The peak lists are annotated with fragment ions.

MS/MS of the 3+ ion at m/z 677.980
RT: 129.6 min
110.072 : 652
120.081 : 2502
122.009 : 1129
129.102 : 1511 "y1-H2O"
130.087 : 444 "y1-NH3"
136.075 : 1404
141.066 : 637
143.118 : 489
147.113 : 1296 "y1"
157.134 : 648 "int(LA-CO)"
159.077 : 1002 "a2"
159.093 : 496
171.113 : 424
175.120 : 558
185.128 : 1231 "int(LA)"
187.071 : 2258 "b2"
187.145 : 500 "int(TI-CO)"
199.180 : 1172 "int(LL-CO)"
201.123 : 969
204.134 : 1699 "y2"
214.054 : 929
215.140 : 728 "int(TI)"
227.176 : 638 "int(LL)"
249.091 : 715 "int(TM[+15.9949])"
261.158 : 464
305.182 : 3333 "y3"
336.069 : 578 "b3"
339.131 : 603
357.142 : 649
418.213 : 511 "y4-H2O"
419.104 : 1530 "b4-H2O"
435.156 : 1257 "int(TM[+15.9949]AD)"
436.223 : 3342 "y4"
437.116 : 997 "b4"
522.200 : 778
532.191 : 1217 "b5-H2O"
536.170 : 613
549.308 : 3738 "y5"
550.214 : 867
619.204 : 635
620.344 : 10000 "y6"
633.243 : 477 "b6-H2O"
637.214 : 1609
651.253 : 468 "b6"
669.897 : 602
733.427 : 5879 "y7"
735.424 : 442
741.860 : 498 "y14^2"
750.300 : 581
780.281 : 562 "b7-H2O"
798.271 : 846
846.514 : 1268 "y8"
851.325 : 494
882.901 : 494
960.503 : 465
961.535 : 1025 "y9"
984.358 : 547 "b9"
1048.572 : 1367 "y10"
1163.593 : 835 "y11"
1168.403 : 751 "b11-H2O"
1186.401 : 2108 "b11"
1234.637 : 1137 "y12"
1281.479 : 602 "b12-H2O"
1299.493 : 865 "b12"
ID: ADC[+45.9877]TITM[+15.9949]ADSDLLALMTGK (prob. 0.99)
Theoretical neutral mass: 2030.9033 Da
Matched intensity: 74%
Backbone bonds with an ion: 17 of 18
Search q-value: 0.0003

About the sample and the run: The origin of the sample is Rattus norvegicus. Sample details: strain: BXH6 recombinant inbred; material: liver; genotype: Tuft1 nonsense mutant. Protease for the digest: trypsin. Data were collected with HCD fragmentation on Orbitrap Exploris 480.